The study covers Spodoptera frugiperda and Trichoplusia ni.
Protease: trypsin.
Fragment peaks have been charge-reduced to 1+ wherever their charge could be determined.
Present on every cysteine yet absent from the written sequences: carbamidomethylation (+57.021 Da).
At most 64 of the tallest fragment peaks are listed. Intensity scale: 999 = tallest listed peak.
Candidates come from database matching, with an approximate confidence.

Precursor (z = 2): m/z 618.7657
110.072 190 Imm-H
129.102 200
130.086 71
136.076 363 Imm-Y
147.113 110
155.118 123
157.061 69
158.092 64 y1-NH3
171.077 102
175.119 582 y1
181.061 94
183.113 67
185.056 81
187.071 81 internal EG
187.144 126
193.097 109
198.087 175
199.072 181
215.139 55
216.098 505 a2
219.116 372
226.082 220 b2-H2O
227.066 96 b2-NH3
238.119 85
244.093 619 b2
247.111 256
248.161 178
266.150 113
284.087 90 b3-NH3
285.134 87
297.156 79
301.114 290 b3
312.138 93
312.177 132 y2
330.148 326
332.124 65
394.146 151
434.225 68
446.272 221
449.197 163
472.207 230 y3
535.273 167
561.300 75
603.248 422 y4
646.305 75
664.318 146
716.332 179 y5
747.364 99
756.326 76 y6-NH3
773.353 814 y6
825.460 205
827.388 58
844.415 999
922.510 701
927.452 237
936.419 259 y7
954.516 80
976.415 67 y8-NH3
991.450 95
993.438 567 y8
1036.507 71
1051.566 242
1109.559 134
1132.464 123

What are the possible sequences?
NEGYGLMCHR [99%]